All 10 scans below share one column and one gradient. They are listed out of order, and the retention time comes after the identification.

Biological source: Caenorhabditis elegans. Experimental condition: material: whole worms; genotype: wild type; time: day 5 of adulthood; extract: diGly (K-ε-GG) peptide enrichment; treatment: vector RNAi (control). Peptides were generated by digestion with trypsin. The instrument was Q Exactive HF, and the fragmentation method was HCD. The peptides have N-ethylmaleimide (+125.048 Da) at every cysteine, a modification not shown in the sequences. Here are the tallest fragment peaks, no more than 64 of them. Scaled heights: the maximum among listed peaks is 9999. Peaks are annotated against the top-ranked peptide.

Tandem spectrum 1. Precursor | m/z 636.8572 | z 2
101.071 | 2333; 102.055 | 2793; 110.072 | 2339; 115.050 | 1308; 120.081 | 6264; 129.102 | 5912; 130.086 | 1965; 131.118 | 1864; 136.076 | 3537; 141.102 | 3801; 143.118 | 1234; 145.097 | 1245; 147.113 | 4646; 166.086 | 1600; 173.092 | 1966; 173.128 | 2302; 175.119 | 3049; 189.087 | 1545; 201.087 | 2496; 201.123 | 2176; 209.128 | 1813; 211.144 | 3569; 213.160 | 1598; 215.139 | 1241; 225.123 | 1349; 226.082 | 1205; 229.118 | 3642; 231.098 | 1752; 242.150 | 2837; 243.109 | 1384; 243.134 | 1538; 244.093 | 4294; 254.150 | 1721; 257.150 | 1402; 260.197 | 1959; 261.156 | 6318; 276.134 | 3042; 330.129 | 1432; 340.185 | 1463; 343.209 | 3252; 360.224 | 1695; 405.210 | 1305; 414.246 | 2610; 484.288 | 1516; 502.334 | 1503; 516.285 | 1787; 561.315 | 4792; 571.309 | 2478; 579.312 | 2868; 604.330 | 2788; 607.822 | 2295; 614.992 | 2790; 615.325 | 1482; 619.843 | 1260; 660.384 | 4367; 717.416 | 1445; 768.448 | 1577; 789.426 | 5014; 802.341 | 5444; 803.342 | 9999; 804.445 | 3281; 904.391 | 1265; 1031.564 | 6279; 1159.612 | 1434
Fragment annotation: 101.071 immonium Q, 102.055 immonium E, 120.081 immonium F, 175.119 y1+, 225.123 b2-NH3+, 242.150 b2+, 343.209 y3+, 414.246 y4+, 484.288 b3+, 516.285 y8++, 561.315 y5+, 571.309 y9-H2O++, 660.384 y6+, 789.426 y7+, 1031.564 y8+, 1159.612 y9+
ID: IQK(+114.04)EVFAPAR, 0.99
Eluted at 35.9 min

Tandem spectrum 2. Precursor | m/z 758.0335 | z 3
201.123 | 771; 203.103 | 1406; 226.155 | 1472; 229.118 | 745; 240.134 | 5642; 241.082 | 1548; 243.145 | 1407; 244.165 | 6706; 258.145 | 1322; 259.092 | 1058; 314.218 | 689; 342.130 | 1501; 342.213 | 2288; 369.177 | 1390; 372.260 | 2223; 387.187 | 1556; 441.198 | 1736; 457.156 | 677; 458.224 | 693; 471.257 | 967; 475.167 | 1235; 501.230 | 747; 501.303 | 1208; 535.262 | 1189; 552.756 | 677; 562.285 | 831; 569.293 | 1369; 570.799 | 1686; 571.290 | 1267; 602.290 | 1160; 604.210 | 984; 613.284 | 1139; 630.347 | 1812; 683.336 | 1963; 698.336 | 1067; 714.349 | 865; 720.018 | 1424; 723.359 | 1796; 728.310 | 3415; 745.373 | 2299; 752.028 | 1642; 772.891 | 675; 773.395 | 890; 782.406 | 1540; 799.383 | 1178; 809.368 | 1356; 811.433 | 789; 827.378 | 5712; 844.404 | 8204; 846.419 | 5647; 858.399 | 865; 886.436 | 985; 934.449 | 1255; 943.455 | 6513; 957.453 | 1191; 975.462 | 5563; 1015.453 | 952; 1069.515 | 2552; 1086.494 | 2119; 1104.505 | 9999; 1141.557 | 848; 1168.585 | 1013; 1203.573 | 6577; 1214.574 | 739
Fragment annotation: 201.123 internal VE-CO, 226.155 y2-H2O+, 229.118 internal VE, 240.134 internal EK-H2O, 241.082 b2-H2O+, 244.165 y2+, 258.145 internal EK, 259.092 b2+, 314.218 internal VK(+114.04)-CO, 342.130 internal PED, 342.213 internal VK(+114.04), 369.177 b3-H2O+, 372.260 y3+, 387.187 b3+, 441.198 internal PEDV, 471.257 internal K(+114.04)VE, 475.167 internal EETD, 501.303 y4+, 535.262 b8++, 552.756 y9++, 602.290 y10++, 613.284 b5+, 630.347 y5+, 683.336 internal PEDVK(+114.04), 714.349 y11-H2O++, 723.359 y11++, 728.310 b6+, 745.373 y6+, 752.028 precursor-H2O+++, 772.891 y12++, 773.395 y12++ isotope, 782.406 internal PEDVK(+114.04)V, 799.383 a7+, 809.368 b7-H2O+, 827.378 b7+, 846.419 y7+, 934.449 y15-H2O++, 943.455 y15++, 957.453 y8-H2O+, 975.462 y8+, 1069.515 b8+, 1086.494 y9-H2O+, 1104.505 y9+, 1168.585 b9+, 1203.573 y10+
ID: (+42.01)-SEKPEDVK(+114.04)VEETDEEKPK, 0.99
Eluted at 30.2 min

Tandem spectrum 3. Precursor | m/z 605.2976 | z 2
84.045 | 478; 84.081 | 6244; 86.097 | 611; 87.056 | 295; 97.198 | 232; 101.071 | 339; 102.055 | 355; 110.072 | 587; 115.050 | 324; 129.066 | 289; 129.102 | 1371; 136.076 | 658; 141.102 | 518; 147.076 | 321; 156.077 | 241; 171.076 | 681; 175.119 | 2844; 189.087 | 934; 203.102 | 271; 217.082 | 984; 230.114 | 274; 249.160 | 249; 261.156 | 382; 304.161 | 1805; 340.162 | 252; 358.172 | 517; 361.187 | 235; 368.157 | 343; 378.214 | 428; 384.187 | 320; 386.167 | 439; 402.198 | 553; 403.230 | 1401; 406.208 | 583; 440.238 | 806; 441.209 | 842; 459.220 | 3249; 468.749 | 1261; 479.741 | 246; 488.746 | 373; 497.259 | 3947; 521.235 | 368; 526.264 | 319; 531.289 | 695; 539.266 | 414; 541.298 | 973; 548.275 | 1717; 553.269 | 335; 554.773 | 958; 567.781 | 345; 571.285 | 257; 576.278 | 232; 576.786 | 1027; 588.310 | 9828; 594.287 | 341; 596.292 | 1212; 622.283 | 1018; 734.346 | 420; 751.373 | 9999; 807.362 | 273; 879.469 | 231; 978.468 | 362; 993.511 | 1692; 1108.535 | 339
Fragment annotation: 84.045 immonium E-H2O, 101.071 immonium Q, 102.055 immonium E, 136.076 immonium Y, 175.119 y1+, 189.087 a2+, 217.082 b2+, 304.161 y2+, 358.172 internal DK(+114.04), 378.214 internal K(+114.04)Y-CO, 403.230 y3+, 406.208 internal K(+114.04)Y, 441.209 b3-H2O+, 459.220 b3+, 488.746 y7-NH3++, 497.259 y7++, 521.235 internal DK(+114.04)Y, 531.289 y4+, 554.773 y8++, 571.285 y5-NH3+, 588.310 y5+, 594.287 a4+, 596.292 precursor-H2O++, 622.283 b4+, 734.346 y6-NH3+, 751.373 y6+, 807.362 b6+, 993.511 y7+, 1108.535 y8+
ID: TDK(+114.04)YGQVER, 0.99
Eluted at 20.8 min

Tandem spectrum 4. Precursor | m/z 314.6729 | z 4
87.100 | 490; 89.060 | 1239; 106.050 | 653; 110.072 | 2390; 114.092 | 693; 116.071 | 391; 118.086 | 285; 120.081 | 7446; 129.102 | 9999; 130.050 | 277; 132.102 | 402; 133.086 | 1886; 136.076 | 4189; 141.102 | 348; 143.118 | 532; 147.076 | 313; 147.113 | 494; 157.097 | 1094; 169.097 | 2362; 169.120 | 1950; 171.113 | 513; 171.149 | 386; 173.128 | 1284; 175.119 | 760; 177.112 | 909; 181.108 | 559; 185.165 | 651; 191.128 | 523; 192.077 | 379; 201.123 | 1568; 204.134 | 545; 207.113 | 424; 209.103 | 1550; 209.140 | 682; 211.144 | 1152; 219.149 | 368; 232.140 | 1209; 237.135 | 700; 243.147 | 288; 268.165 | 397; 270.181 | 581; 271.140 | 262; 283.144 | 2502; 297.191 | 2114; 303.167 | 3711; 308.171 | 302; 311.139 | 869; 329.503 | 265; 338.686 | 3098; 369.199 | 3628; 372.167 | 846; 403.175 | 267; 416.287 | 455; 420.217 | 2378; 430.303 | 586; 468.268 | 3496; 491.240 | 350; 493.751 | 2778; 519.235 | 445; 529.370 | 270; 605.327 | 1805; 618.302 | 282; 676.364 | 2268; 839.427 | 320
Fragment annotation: 110.072 immonium H, 120.081 immonium F, 129.102 internal GV-CO, 136.076 immonium Y, 143.118 a2+, 157.097 internal GV, 171.113 b2+, 175.119 y1+, 181.108 internal AH-CO, 209.103 internal AH, 209.140 internal HV-CO, 232.140 y2+, 237.135 internal HV, 270.181 b3+, 283.144 internal FY-CO, 303.167 y5++, 308.171 internal AHV, 311.139 internal FY, 329.503 y8+++, 338.686 y6++, 369.199 y3+, 372.167 internal YAH, 420.217 y7++, 468.268 y4+, 493.751 y8++, 519.235 internal FYAH, 605.327 y5+, 676.364 y6+, 839.427 y7+
ID: LGVFYAHVHGR, 0.99
Eluted at 39.4 min

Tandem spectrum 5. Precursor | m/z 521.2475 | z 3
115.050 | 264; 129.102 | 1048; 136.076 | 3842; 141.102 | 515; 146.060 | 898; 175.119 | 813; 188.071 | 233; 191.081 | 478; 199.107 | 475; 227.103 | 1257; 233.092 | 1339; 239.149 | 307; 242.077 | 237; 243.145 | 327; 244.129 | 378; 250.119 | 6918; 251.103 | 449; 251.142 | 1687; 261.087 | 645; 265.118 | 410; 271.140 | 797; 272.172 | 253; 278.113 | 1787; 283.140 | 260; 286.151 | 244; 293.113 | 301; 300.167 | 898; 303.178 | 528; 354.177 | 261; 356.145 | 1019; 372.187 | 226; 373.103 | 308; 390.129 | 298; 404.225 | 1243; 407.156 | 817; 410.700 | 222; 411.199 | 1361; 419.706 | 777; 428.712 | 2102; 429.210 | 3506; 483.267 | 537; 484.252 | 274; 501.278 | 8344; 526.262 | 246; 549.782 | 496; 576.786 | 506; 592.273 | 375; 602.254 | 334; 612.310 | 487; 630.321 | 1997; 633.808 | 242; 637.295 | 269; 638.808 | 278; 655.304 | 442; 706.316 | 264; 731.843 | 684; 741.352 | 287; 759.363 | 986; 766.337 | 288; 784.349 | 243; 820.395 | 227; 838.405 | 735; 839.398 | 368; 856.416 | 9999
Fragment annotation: 136.076 immonium Y, 175.119 y1+, 199.107 internal PT, 227.103 internal PE, 250.119 a2+, 251.142 y4++, 261.087 b2-NH3+, 265.118 internal YE-CO, 272.172 internal GK(+114.04)-CO, 278.113 b2+, 286.151 y2-NH3+, 293.113 internal YE, 300.167 internal GK(+114.04), 303.178 y2+, 356.145 internal PEE, 390.129 b3-NH3+, 404.225 y3+, 407.156 b3+, 411.199 internal EGK(+114.04)-H2O, 419.706 y7-H2O++, 428.712 y7++, 429.210 internal EGK(+114.04), 483.267 y4-H2O+, 484.252 y4-NH3+, 501.278 y4+, 526.262 internal EGK(+114.04)P, 549.782 y8++, 592.273 internal YEGK(+114.04), 612.310 y5-H2O+, 630.321 y5+, 633.808 y10-H2O++, 706.316 b5+, 741.352 y6-H2O+, 759.363 y6+, 838.405 y7-H2O+, 856.416 y7+
ID: NYEGK(+114.04)PEEPTQR, 0.99
Eluted at 22.9 min

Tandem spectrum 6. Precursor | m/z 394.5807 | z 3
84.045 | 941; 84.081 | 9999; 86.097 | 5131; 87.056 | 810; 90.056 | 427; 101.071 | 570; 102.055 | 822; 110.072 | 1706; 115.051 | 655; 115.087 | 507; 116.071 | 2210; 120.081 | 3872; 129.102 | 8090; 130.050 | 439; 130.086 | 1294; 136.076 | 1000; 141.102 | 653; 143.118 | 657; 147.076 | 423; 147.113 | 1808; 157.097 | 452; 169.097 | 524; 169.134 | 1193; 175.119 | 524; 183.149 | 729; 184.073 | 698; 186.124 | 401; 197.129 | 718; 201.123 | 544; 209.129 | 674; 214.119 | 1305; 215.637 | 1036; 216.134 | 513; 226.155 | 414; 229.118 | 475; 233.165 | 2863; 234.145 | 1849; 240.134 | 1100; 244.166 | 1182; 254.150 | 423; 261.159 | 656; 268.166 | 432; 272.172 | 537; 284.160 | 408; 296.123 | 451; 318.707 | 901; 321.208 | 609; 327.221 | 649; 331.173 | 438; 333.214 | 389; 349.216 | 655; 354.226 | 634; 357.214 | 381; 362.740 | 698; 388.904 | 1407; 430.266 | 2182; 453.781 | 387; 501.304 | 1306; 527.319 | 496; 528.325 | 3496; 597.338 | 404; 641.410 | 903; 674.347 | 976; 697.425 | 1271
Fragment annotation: 84.045 immonium E-H2O, 84.081 immonium K-NH3, 102.055 immonium E, 129.102 y1-H2O+, 130.086 y1-NH3+, 147.113 y1+, 215.637 y4++, 216.134 y2-H2O+, 234.145 y2+, 333.214 y3+, 349.216 y7++, 357.214 b3+, 388.904 precursor-NH3+++, 430.266 y4+, 501.304 y5+, 527.319 y10++, 697.425 y7+
ID: KVEKPVAPVSK, 0.99
Eluted at 21.8 min

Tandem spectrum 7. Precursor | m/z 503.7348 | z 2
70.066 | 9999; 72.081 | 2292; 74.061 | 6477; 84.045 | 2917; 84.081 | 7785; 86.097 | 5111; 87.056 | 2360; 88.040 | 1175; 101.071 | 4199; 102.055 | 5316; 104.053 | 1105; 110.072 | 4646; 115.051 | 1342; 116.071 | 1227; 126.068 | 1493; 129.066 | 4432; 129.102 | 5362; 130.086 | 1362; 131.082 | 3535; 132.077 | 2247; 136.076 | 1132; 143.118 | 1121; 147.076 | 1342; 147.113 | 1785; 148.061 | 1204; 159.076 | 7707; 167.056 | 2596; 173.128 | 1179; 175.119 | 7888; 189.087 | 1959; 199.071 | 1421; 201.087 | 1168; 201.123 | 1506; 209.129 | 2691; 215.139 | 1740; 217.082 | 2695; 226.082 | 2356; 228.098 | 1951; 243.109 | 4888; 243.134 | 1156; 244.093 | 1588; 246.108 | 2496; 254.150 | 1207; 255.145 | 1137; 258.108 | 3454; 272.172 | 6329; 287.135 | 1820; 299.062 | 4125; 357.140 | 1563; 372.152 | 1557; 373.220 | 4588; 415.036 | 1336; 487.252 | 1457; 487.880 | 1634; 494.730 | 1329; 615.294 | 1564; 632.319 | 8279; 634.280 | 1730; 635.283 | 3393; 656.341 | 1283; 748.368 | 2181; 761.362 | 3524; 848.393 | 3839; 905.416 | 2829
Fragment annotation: 70.066 immonium P, 74.061 a1+, 84.045 immonium E-H2O, 101.071 immonium Q, 102.055 immonium E, 104.053 immonium M, 131.082 a2+, 159.076 b2+, 175.119 y1+, 189.087 internal SE-CO, 199.071 internal SE-H2O, 217.082 internal SE, 228.098 b3-H2O+, 246.108 b3+, 255.145 y2-NH3+, 258.108 internal EQ, 272.172 y2+, 357.140 b4-H2O+, 373.220 y3+, 494.730 precursor-H2O++, 615.294 y5-NH3+, 632.319 y5+, 761.362 y6+, 848.393 y7+, 905.416 y8+
ID: TGSEQMTPR, 0.99
Eluted at 19.6 min

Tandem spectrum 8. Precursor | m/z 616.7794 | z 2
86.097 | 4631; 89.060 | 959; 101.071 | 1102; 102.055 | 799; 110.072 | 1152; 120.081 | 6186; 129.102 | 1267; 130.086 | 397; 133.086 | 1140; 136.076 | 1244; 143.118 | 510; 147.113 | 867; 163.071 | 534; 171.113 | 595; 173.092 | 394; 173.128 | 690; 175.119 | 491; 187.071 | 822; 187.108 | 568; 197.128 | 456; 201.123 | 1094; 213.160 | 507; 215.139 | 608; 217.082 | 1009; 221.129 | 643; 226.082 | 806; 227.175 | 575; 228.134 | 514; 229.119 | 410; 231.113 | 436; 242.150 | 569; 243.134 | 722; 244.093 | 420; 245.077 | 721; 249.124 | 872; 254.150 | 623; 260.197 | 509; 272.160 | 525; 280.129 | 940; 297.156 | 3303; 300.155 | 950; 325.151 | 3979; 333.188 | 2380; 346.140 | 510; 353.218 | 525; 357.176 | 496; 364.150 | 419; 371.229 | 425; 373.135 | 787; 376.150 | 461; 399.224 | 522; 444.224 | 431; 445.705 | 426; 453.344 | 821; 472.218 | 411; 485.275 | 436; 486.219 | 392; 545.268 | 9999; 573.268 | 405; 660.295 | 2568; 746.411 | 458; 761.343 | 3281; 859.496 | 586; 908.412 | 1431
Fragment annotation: 101.071 immonium Q, 120.081 immonium F, 175.119 y1+, 217.082 internal TD, 221.129 internal FT-CO, 226.082 b2+, 231.113 internal FT-H2O, 249.124 internal FT, 297.156 a3+, 325.151 b3+, 333.188 y3+, 346.140 internal FTD-H2O, 364.150 internal FTD, 444.224 a4+, 445.705 y8-H2O++, 472.218 b4+, 545.268 y5+, 573.268 b5+, 660.295 y6+, 761.343 y7+, 908.412 y8+
ID: (-17.03)-QNVFTDPDTGR, 0.99
Eluted at 51.4 min

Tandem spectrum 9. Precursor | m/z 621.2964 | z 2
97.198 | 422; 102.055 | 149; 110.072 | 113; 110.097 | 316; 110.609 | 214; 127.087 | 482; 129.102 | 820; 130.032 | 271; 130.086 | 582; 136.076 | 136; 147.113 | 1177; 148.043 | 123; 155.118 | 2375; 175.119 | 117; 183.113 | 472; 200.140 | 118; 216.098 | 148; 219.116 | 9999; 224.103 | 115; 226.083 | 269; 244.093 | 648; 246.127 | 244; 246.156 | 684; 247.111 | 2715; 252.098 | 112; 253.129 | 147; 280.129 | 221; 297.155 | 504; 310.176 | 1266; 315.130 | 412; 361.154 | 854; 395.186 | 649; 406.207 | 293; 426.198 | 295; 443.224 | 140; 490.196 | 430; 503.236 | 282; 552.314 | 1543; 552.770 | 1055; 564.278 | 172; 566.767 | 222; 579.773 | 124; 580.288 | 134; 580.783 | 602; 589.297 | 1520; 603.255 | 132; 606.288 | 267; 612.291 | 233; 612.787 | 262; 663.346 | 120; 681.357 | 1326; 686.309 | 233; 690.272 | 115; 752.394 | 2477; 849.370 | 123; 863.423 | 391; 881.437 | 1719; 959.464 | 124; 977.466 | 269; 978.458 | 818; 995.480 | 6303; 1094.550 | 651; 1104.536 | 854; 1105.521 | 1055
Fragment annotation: 102.055 immonium E, 129.102 y1-H2O+, 130.086 y1-NH3+, 136.076 immonium Y, 147.113 y1+, 183.113 b2-CH4SO+, 216.098 internal NE-CO, 219.116 a2+, 226.083 internal NE-H2O, 244.093 internal NE, 247.111 b2+, 297.155 b3-CH4SO+, 310.176 y2+, 315.130 internal NEA, 361.154 b3+, 406.207 internal K(+114.04)Y, 426.198 b4-CH4SO+, 443.224 internal AEK(+114.04), 490.196 b4+, 552.314 y3+, 589.297 precursor-CH4SO++, 606.288 internal AEK(+114.04)Y, 612.291 precursor-H2O++, 612.787 precursor-NH3++, 663.346 y4-H2O+, 681.357 y4+, 690.272 b6+, 752.394 y5+, 863.423 y6-H2O+, 881.437 y6+, 977.466 y7-H2O+, 978.458 y7-NH3+, 995.480 y7+, 1094.550 y8+
ID: M(+15.99)VNEAEK(+114.04)YK, 0.99
Eluted at 17.1 min

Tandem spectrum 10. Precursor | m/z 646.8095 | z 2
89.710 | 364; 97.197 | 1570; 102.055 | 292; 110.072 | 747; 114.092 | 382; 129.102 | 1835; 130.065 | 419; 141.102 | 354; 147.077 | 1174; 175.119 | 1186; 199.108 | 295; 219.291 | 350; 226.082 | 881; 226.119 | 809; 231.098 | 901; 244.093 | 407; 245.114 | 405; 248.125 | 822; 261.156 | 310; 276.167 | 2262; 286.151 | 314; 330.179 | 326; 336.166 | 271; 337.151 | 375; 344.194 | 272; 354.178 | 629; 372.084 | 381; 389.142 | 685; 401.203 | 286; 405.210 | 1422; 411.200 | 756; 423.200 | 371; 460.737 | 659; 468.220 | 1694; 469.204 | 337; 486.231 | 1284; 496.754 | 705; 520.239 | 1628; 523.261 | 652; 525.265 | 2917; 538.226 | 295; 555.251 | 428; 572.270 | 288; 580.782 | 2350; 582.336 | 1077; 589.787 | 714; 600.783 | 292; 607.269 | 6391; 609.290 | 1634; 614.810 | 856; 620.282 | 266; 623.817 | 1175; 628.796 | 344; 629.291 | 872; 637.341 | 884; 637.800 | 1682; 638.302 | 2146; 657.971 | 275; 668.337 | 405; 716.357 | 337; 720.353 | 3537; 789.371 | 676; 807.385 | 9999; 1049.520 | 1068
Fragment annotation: 102.055 a1+, 175.119 y1+, 226.082 b2-H2O+, 231.098 internal ET, 244.093 b2+, 276.167 y2+, 330.179 internal K(+114.04)S, 405.210 y3+, 468.220 b3-H2O+, 469.204 b3-NH3+, 486.231 b3+, 520.239 y4+, 525.265 y8++, 555.251 b4-H2O+, 607.269 y5+, 637.800 precursor-H2O++, 638.302 precursor-H2O++ isotope, 668.337 b5-H2O+, 720.353 y6+, 789.371 y7-H2O+, 807.385 y7+, 1049.520 y8+
ID: ENK(+114.04)SLSDETR, 0.99
Eluted at 16.7 min